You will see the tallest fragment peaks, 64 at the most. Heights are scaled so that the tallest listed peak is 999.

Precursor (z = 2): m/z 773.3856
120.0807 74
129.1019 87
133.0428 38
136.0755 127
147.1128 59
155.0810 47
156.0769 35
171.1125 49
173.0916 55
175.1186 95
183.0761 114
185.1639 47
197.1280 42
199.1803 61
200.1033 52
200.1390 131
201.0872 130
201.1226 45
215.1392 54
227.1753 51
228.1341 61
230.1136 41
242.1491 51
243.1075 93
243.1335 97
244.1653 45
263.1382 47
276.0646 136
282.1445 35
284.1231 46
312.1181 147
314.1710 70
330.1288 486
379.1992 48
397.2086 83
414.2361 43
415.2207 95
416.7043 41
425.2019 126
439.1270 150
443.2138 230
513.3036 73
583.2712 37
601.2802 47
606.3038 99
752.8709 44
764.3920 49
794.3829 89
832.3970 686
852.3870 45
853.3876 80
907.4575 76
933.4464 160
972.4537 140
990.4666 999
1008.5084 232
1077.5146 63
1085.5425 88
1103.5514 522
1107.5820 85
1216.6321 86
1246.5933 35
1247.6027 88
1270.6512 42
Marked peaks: 175.1186 = y1 | 606.3038 = y5 | 832.3970 = y7 | 416.7043 = y7^2 | 933.4464 = y8 | 990.4666 = y9 | 1103.5514 = y10 | 1216.6321 = y11 | 201.0872 = b2 | 330.1288 = b3 | 443.2138 = b4 | 972.4537 = y9-H2O | 1085.5425 = y10-H2O | 183.0761 = b2-H2O | 312.1181 = b3-H2O | 425.2019 = b4-H2O | 173.0916 = a2 | 415.2207 = a4 | 171.1125 = internal IG | 199.1803 = internal II-CO | 215.1392 = internal EI-CO | 227.1753 = internal II | 243.1335 = internal EI | 284.1231 = internal PEG | 314.1710 = internal AEI | 133.0428 = Imm-C(cam)
First choice: EAEIIGTPEGTC[+57.0215]LR
Certainty: 0.99
Mods: carbamidomethylation on C12; Elemental formula: C64H108N18O24S; Calculated mass: 1544.7505 Da; Share of listed intensity explained: 64%; Cleavages seen: 8 of 13; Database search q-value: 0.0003; Residues the ladder does not order: E1-A2, P8-E9, G10-L13

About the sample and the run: Protease: trypsin. Acquired with HCD fragmentation.